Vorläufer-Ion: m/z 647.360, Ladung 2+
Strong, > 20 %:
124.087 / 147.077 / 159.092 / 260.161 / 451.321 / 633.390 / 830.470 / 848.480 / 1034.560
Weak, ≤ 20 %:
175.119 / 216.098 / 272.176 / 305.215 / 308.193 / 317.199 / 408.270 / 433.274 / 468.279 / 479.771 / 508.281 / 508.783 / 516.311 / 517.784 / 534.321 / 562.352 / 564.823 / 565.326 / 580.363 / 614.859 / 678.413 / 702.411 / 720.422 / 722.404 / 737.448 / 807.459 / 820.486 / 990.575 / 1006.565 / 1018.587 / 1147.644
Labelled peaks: 147.077 is y1 | 260.161 is y2 | 433.274 is b1 | 534.321 is b2 | 633.390 is b3 | 720.422 is b4 | 848.480 is b5 | 1034.560 is b6 | 1147.644 is b7 | 516.311 is b2-H2O | 702.411 is b4-H2O | 830.470 is b5-H2O | 820.486 is a5 | 1006.565 is a6 | 216.098 is SQ internal | 159.092 is immonium W | 305.215 is tag ion
Top hit: [TMTpro]-QTVSQWLQ - 99%
PTMs: a TMTpro tag on the N-terminus
Chemical formula: C52[13C]7H93N13[15N]2O17
Monoisotopic mass: 1292.7049 Da
Share of listed intensity explained: 66%
Species: Mus musculus
Observed mass: 1292.705 Da
Peptide ends: one end was not made by the enzyme

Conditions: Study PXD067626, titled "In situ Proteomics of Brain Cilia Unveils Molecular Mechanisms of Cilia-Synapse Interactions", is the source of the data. In terms of species, the sample is from Mus musculus. Sample details: extract: streptavidin-enriched biotinylated proteins; fraction: fraction 7. enzyme=trypsin. Fragmentation = HCD.